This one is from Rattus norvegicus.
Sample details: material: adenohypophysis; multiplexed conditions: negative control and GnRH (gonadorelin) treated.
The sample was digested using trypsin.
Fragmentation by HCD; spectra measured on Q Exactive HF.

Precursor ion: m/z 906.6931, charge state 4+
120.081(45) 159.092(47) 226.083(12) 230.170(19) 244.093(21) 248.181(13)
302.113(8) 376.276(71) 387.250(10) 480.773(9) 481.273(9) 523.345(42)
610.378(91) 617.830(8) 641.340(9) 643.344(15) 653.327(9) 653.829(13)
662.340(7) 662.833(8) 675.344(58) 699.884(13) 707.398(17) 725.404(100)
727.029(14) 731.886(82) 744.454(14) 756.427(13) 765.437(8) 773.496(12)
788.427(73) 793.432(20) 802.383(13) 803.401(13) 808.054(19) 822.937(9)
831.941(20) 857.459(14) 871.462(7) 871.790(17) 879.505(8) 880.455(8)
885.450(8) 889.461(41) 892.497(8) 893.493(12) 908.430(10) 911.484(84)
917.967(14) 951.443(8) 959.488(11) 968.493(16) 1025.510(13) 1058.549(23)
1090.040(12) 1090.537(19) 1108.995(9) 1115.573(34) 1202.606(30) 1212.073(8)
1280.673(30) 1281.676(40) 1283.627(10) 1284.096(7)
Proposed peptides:
#1 (tmt)-K(tmt)ADM(ox)ANEDLLSDGTNENESGFWDSFK(tmt) (prob. 99%)
Modifications: a TMT 6/10/11-plex tag on the N-terminus, a TMT 6/10/11-plex tag on K1, oxidation on M4 and a TMT 6/10/11-plex tag on K26 | Calculated mass: 3622.7342 Da | Error: +2.5 ppm | Explained intensity: 72% | Bonds covered: 19 of 25 | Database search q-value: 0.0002 | Neutral mass: 3622.743 Da
Peak labels: y1 (376.276), y2 (523.345), y3 (610.378), y4 (725.404), y5 (911.484), y6 (1058.549), y7 (1115.573), y8 (1202.606), b3 (773.496), b3++ (387.250), b7++ (617.830), b8++ (675.344), b9++ (731.886), b10++ (788.427), b11++ (831.941), b12++ (889.461), b13++ (917.967), b14++ (968.493), b15++ (1025.510), b16++ (1090.040), y4-H2O (707.398), b11-H2O++ (822.937), b12-H2O++ (880.455), b14-H2O++ (959.488), internal-NE-H2O (226.083), internal-NE (244.093), internal-WD (302.113), imm F (120.081), imm W (159.092), whole tag (230.170), b16++ iso1 (1090.537)